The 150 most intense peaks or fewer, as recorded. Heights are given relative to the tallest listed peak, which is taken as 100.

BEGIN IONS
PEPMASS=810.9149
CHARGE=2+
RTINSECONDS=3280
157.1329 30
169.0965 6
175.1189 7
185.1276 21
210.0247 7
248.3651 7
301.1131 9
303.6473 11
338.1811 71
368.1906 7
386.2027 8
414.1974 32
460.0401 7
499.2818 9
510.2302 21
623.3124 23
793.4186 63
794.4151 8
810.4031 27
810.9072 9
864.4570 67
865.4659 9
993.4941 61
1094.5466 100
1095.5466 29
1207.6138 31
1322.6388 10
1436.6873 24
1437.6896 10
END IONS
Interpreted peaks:
- y(1) +R, 175.1189
- y(2) +Y, 338.1811
- y(4) +GD, 510.2302
- y(5) +L, 623.3124
- y(7) +GL, 793.4186
- y(8) +A, 864.4570
- y(9) +E, 993.4941
- y(10) +T, 1094.5466
- y(11) +L, 1207.6138
- y(12) +D, 1322.6388
- y(14) +GG, 1436.6873
- b(2) +LA, 185.1276
- b(5) +GGD, 414.1974
- a(2), 157.1329
- a(5), 386.2027
- prec++, 810.9072
- internal AGGD, 301.1131
- y(7) iso1, 794.4151
- y(8) iso1, 865.4659
- y(10) iso1, 1095.5466
- y(14) iso1, 1437.6896
Assignment: LAGGDLTEAGLLGDYR
Conf.: 0.99
Mods: none; Chemical formula: C70H113N19O25; Monoisotopic mass: 1619.8155 Da; Explained intensity: 89%; Backbone bonds with an ion: 11 of 15; Source protein: biotin--[biotin carboxyl-carrier protein] ligase (RAM_04955, A0A9R0NRS6); Position in protein: 192-207; Taxon: Amycolatopsis mediterranei; Neutral mass: 1619.815 Da; Order not shown by the fragments: L1-A2, G10-L11, G13-D14

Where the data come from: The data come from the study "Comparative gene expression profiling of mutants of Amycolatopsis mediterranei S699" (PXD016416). The sample analysed here came from Amycolatopsis mediterranei S699. Sample conditions: material: cells. The protease here was trypsin. The instrument in this experiment was Q Exactive.